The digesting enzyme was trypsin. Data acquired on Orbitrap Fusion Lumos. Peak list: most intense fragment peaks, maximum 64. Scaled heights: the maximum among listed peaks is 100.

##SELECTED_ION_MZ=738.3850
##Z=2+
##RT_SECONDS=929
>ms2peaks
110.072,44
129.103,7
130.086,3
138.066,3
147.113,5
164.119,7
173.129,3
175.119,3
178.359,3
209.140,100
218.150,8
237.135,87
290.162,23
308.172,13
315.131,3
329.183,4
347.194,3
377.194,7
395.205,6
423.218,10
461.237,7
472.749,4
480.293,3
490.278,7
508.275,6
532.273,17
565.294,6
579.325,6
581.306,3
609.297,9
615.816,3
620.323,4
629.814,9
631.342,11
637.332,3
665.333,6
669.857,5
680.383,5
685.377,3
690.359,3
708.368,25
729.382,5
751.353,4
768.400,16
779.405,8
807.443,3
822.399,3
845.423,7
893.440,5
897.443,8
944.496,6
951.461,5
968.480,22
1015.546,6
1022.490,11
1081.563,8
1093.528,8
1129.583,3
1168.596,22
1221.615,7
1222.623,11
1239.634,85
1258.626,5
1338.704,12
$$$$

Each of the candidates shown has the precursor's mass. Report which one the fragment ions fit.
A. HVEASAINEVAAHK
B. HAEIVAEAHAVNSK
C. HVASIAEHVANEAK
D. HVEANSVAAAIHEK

C
How many b and y ions match? 11 for A, 4 for B, 30 for C and 8 for D.

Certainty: 99%
Annotated peaks: H immonium = 110.07 | y1-H2O = 129.10 | y1-NH3 = 130.09 | y1 = 147.11 | a2 = 209.14 | y2 = 218.15 | b2 = 237.14 | b3-H2O = 290.16 | b3 = 308.17 | internal ANE = 315.13 | y3-H2O = 329.18 | y3 = 347.19 | b4-H2O = 377.19 | b4 = 395.21 | b8 2+ = 423.22 | y4 = 461.24 | b9 2+ = 472.75 | b5-H2O = 490.28 | b10 2+ = 508.28 | y5 = 532.27 | b11 2+ = 565.29 | b6 = 579.33 | y12 2+ = 620.32 | b12 2+ = 629.81 | y6 = 631.34 | b13 2+ = 665.33 | y13 2+ = 669.86 | b7-H2O = 690.36 | b7 = 708.37 | precursor-H2O 2+ = 729.38 | y7 = 768.40 | b8 = 845.42 | y8 = 897.44 | b9 = 944.50 | y9-NH3 = 951.46 | y9 = 968.48 | y10 = 1081.56 | b11 = 1129.58 | y11 = 1168.60 | y12-H2O = 1221.62 | y12 = 1239.63 | b12 = 1258.63 | y13 = 1338.70